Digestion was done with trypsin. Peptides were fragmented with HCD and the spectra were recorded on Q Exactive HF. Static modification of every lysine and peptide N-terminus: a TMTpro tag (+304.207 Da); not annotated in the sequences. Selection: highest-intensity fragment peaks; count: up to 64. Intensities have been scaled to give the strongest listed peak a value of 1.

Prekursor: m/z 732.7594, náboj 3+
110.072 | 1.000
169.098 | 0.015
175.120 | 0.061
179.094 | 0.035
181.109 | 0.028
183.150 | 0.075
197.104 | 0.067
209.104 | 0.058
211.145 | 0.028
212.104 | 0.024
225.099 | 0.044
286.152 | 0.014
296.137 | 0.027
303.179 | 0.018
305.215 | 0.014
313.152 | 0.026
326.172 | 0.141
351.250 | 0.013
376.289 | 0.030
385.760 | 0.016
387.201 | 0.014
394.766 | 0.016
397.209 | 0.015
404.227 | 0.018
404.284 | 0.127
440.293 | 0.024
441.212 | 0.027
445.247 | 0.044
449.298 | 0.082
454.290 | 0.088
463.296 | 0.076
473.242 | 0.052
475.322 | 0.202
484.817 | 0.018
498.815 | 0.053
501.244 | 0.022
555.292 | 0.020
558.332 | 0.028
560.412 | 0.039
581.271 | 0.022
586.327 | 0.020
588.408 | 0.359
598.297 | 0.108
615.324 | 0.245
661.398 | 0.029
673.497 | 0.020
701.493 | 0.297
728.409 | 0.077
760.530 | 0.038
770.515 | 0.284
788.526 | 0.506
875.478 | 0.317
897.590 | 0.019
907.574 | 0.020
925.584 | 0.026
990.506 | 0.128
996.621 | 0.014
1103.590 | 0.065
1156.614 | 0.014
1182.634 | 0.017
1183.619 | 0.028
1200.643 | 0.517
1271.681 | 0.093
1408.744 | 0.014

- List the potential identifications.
  1. VALLSHAPLDFLPNTQR (almost certain, 99%)

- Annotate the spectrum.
  175.120 (y1); 303.179 (y2); 404.227 (y3); 615.324 (y5); 728.409 (y6); 875.478 (y7); 990.506 (y8); 1103.590 (y9); 1200.643 (y10); 1271.681 (y11); 1408.744 (y12); 404.284 (b1); 475.322 (b2); 588.408 (b3); 701.493 (b4); 788.526 (b5); 925.584 (b6); 463.296 (b6++); 996.621 (b7); 498.815 (b7++); 661.398 (b10++); 286.152 (y2-NH3); 387.201 (y3-NH3); 501.244 (y4-NH3); 598.297 (y5-NH3); 1182.634 (y10-H2O); 1183.619 (y10-NH3); 770.515 (b5-H2O); 907.574 (b6-H2O); 454.290 (b6-H2O++); 376.289 (a1); 560.412 (a3); 673.497 (a4); 760.530 (a5); 897.590 (a6); 169.098 (int(AP)); 181.109 (int(HA-CO)); 183.150 (int(PL-CO)); 197.104 (int(SH-CO)); 209.104 (int(HA)); 211.145 (int(PL)); 212.104 (int(PN)); 225.099 (int(SH)); 296.137 (int(SHA)); 313.152 (int(PNT)); 326.172 (int(PLD)); 397.209 (int(APLD)); 441.212 (int(PNTQ)); 473.242 (int(PLDF)); 586.327 (int(PLDFL)); 110.072 (imm. H); 305.215 (intact tag)

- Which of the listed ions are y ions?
  y1, y2, y3, y5, y6, y7, y8, y9, y10, y11 and y12.

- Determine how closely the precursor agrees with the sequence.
  The mass error is +8.0 ppm, as the calculated m/z is 732.7535.